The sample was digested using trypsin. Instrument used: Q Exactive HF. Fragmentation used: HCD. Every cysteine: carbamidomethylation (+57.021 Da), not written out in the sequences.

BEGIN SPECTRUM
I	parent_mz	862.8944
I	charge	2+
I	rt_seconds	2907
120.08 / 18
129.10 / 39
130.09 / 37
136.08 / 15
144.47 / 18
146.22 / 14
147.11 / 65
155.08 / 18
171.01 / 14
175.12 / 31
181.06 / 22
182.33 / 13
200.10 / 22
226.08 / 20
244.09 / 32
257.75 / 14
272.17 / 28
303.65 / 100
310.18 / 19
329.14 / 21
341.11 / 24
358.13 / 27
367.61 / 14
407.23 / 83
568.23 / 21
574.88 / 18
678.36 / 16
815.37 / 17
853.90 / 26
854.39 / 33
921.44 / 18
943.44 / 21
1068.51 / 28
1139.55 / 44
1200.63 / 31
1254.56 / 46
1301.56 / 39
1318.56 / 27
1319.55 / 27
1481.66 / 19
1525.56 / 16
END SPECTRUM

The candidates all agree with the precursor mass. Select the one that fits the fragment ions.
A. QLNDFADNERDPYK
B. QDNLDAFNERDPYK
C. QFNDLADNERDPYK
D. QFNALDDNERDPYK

Choice B, QDNLDAFNERDPYK.

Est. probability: 0.99
Fragment ions: 120.08 = F immonium, 129.10 = y1-H2O, 130.09 = y1-NH3, 136.08 = Y immonium, 147.11 = y1, 226.08 = b2-H2O, 244.09 = b2, 310.18 = y2, 341.11 = b3-NH3, 358.13 = b3, 407.23 = y3, 568.23 = b5-H2O, 678.36 = y5, 853.90 = precursor-H2O²⁺, 854.39 = precursor-NH3²⁺, 921.44 = y7, 1068.51 = y8, 1139.55 = y9, 1254.56 = y10, 1301.56 = b11-NH3, 1318.56 = b11